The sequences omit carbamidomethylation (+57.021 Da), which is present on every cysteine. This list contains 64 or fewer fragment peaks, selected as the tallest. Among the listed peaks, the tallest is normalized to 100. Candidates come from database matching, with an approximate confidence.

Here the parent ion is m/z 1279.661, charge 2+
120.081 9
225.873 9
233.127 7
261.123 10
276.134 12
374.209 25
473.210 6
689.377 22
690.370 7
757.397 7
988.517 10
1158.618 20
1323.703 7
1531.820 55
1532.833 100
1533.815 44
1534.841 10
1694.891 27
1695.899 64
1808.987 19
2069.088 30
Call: FQAGSPYIYPLYGLGELPQAFAR, 0.90
PTMs: none; Formula: C123H176N28O32; Calculated monoisotopic mass: 2557.3005 Da; Intensity explained: 58%; Cleavages seen: 6 of 22; Order taken from the database: F1-Q2, A3-I8, P10-Y12, G13-L14, G15-L17, P18-R23
Fragment annotation: 120.081 = Imm-F, 276.134 = b2, 374.209 = internal-PYI, 473.210 = b5-H2O, 689.377 = y6, 757.397 = y14-H2O^2, 988.517 = y9, 1158.618 = y11, 1531.820 = y14, 1532.833 = y14 isotope, 1694.891 = y15

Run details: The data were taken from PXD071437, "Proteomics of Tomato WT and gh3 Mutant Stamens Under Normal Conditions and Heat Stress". This sample is of Solanum lycopersicum origin. Sample details: strain: Micro-Tom; material: stamens from 10 mm floral buds. Protein digestion was performed with trypsin. Acquisition instrument: Q Exactive.